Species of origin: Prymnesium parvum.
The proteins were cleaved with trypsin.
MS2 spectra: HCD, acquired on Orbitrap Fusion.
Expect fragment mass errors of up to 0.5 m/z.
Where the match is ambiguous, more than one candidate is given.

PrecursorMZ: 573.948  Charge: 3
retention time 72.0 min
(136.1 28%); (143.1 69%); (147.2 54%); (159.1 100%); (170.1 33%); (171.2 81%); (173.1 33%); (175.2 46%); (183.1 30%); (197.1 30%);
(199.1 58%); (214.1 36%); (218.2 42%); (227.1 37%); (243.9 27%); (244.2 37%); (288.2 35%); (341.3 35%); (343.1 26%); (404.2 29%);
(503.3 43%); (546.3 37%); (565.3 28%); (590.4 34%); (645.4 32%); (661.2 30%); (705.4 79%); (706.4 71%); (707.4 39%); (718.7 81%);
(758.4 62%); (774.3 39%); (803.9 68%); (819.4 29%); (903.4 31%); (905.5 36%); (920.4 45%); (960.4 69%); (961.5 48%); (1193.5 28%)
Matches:
  LGIDGATMDKQWGEAK (prob. 99%)
Mods: none
Molecular formula: C74H118N20O25S
Theoretical neutral mass: 1718.8298 Da
Intensity explained: 28%
From protein: Nucleoside-diphosphate kinase (AB1Y20_009877, A0AB34K7T1)
Position in protein: 317-332
Identified fragments:
- 143.1: a(2)
- 147.2: y(1)
- 159.1: immonium W
- 171.2: b(2)
- 218.2: y(2)
- 404.2: y(4)
- 590.4: y(5)
- 803.9: y(15)²⁺
- 1193.5: y(10)